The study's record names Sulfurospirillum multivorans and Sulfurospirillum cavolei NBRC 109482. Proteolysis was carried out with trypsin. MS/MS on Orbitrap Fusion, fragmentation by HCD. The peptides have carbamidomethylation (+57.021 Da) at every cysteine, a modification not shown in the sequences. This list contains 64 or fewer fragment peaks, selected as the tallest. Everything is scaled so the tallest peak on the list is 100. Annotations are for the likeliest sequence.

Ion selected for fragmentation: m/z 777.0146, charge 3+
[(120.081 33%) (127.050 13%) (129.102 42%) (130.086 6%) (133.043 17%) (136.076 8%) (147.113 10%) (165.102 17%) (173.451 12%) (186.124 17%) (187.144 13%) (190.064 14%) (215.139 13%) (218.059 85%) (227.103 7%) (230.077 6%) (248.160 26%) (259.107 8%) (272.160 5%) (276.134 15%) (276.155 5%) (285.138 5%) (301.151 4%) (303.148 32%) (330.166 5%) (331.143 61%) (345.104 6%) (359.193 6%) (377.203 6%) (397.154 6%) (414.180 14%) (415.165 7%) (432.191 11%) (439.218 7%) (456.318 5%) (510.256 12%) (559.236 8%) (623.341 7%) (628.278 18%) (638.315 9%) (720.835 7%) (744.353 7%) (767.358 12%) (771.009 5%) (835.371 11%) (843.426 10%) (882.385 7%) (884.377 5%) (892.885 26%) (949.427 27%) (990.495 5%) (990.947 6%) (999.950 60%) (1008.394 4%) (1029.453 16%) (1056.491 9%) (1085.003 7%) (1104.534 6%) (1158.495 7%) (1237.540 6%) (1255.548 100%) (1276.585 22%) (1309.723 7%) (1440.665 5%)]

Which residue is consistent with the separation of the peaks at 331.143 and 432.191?
Observed difference: 101.048. Matching residue: threonine (T). Residue mass: 101.048.

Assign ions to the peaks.
147.11 [y1 +K] | 248.16 [y2 +T] | 377.20 [y3 +E] | 638.32 [y5 +NF] | 767.36 [y6 +E] | 882.39 [y7 +D] | 1029.45 [y8 +F] | 1158.50 [y9 +E] | 1255.55 [y10 +P] | 628.28 [y10++] | 1440.67 [y12 +GK] | 720.84 [y12++] | 835.37 [y14++ +ND] | 892.89 [y15++ +D] | 949.43 [y16++ +L] | 999.95 [y17++ +T] | 1056.49 [y18++ +I] | 1085.00 [y19++ +G] | 218.06 [b2 +CG] | 331.14 [b3 +I] | 432.19 [b4 +T] | 129.10 [y1-H2O] | 130.09 [y1-NH3] | 359.19 [y3-H2O] | 1237.54 [y10-H2O] | 884.38 [y15-NH3++] | 990.95 [y17-H2O++] | 414.18 [b4-H2O] | 133.04 [a1] | 190.06 [a2] | 303.15 [a3] | 771.01 [p-H2O+++] | 186.12 [GK internal] | 187.14 [IT-CO internal] | 215.14 [IT internal] | 227.10 [PE internal] | 230.08 [DN internal] | 272.16 [GIT internal] | 301.15 [DGK internal] | 330.17 [TLD internal] | 345.10 [DND internal] | 120.08 [immonium F]

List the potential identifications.
CGITLDNDGKPEFDENFETK
Confidence: very strong, 99%
Lower-ranked matches: n/a
Probably mixed in: FQGDNFGYIAYEK, 2+, precursor 776.36. Ions: 276.13 [b2] | 276.16 [y2] | 439.22 [y3] | 510.26 [y4] | 623.34 [y5] | 843.43 [y7] | 990.50 [y8] | 1104.53 [y9] | 1276.59 [y11]